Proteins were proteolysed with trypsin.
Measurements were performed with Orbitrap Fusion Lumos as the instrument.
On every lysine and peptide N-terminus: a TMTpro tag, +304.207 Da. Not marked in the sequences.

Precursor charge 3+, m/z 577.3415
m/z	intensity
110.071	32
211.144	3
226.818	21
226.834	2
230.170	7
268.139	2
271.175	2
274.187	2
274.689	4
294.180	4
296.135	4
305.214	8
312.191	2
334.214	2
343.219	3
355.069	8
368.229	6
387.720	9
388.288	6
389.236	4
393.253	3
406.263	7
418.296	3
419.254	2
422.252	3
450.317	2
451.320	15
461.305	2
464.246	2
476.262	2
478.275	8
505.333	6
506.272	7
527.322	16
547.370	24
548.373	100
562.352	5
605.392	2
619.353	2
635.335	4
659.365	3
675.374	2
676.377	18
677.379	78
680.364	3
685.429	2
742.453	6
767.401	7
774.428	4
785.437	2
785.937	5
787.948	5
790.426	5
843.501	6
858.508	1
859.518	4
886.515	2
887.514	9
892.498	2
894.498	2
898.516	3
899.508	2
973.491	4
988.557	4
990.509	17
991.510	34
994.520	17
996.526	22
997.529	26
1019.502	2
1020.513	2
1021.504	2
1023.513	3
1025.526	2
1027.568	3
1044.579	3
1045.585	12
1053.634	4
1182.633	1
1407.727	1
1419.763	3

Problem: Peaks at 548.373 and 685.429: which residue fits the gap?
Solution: The observed gap, 137.056, agrees with the residue mass of histidine (H), 137.059.

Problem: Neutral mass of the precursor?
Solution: Evaluating 3 × (m/z − 1.00728) gives 1729.003 Da.

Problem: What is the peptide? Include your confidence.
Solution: TVGDPLTGHPK
Assignment confidence: near certain, 99%

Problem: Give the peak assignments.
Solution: 548.37 (y2) | 677.38 (b4) | 110.07 (imm. H) | 527.32 (y7 2+) | 451.32 (y1) | 1045.59 (b8) | 887.51 (b6) | 305.21 (cleaved tag) | 506.27 (internal-PLTGH) | 406.26 (b1) | 843.50 (y5) | 505.33 (b2) | 742.45 (y4) | 562.35 (b3) | 274.69 (y2 2+) | 988.56 (b7) | 1053.63 (y7) | 774.43 (b5) | 294.18 (internal-PLT-H2O) | 296.14 (internal-TGH) | 859.52 (a6) | 422.25 (y5 2+) | 343.22 (y3 2+) | 659.37 (b4-H2O) | 1027.57 (b8-H2O) | 211.14 (internal-PL) | 312.19 (internal-PLT) | 685.43 (y3) | 1182.63 (b9)

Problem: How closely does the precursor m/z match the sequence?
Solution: The error is +0.4 ppm relative to the theoretical m/z of 577.3413.

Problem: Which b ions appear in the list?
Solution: b1, b2, b3, b4, b5, b6, b7, b8 and b9.

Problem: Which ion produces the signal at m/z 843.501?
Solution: The peak at m/z 843.501 is y5: the last 5 residues (TGHPK), charge 1+.

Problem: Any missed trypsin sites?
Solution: Zero.